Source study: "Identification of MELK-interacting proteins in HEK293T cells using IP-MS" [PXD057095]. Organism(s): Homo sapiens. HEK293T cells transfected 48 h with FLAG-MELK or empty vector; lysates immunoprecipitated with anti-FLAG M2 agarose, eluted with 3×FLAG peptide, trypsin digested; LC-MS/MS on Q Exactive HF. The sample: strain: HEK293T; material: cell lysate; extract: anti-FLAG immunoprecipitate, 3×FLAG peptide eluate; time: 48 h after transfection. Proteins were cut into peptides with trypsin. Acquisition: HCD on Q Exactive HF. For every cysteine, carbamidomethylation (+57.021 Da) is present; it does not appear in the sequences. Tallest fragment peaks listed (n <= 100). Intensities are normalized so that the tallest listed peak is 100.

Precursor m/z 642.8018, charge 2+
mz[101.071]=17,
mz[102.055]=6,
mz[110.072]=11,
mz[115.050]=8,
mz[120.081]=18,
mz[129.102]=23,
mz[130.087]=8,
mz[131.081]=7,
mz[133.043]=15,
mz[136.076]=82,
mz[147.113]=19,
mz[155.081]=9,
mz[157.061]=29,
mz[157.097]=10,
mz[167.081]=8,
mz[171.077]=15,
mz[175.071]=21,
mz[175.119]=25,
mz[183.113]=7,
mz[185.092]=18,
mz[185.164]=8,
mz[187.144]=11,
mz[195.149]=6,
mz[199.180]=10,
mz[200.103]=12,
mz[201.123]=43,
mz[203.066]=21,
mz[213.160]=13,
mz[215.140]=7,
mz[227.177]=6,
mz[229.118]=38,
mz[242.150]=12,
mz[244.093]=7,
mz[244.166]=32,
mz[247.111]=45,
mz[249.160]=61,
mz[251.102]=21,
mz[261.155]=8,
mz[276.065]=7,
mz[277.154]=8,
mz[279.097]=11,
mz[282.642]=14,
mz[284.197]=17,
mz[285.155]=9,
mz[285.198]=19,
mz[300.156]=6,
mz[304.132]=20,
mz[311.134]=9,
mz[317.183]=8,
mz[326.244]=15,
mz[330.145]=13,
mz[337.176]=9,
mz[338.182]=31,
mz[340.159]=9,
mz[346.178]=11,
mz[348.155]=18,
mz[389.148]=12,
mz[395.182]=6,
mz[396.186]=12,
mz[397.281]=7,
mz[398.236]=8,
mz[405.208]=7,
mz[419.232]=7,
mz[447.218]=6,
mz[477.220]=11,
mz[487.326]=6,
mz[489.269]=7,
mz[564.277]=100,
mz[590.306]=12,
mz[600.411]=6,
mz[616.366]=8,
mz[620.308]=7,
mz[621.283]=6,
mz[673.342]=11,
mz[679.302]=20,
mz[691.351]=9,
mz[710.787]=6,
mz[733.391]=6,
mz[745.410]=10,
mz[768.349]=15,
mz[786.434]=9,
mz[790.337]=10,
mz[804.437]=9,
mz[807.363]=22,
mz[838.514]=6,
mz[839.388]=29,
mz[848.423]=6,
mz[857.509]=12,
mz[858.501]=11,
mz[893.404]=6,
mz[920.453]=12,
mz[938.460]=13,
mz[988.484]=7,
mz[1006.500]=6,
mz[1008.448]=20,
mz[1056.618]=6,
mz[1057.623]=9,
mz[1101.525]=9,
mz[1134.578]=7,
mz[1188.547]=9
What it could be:
- YICDLMVENK [99%]
Mods: only the fixed ones
Formula: C55H89N13O18S2
Mass error: +0.0 ppm
Explained intensity: 19%
Bond coverage: 7 of 9
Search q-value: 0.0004
From protein: Phosphatidylinositol-3,5-bisphosphate 3-phosphatase MTMR14 (MTMR14, Q8NCE2)
Position in protein: 210-219
Order not shown by the fragments: Y1-I2, V7-E8
Assigned peaks:
ion	m/z
immonium E	102.055
y1-H2O	129.102
y1-NH3	130.087
immonium C(cam)	133.043
immonium Y	136.076
y1	147.113
a2	249.160
y2	261.155
b2	277.154
y4	489.269
y5	620.308
y6	733.391
y7	848.423
y8	1008.448